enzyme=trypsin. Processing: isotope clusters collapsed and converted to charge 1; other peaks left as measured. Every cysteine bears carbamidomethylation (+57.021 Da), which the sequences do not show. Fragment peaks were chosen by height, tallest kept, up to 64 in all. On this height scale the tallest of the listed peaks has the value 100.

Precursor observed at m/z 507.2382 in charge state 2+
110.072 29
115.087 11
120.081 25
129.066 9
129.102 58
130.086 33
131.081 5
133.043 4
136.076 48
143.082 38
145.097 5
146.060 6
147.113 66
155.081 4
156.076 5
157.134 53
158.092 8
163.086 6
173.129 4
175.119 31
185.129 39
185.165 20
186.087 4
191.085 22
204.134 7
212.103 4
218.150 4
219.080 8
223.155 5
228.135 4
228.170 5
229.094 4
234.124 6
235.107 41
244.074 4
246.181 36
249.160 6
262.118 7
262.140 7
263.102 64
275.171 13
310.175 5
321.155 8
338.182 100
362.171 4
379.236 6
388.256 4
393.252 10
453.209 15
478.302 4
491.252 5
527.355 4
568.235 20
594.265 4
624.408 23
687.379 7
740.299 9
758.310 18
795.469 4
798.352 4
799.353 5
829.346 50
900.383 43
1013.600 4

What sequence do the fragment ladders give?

The precursor at m/z 507.2382, charge 2+, has a neutral mass of 1012.462 Da.

y fragments, read from the C-terminus, starting with one water and one proton (19.018):
y1 175.119: +156.101 = R
y2 338.182: +163.063 = Y
y3 453.209: +115.027 = D
y4 568.235: +115.026 = D
y5 758.310: +190.075 = W(+3.99)
y6 829.346: +71.036 = A
y7 900.383: +71.037 = A
From the last y ion to the whole peptide (MH+): 113.09 = L/I

With a calculated mass of 1012.461 Da, IAAW[Trp->Kynurenin]DDYR is the matched peptide. These steps cannot tell L from I.

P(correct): 0.90
Annotation: {"y2": 338.18, "a2": 157.13, "y6": 829.35, "Y immonium": 136.08, "y7": 900.38, "b2": 185.13, "int(AA)": 143.08, "y1": 175.12, "y4": 568.24, "y5": 758.31, "y3": 453.21, "int(AA-CO)": 115.09, "y5-H2O": 740.30, "y1-NH3": 158.09, "y2-NH3": 321.16, "int(AW[Trp->Kynurenin])": 262.12, "int(AW[Trp->Kynurenin]-CO)": 234.12, "a3": 228.17}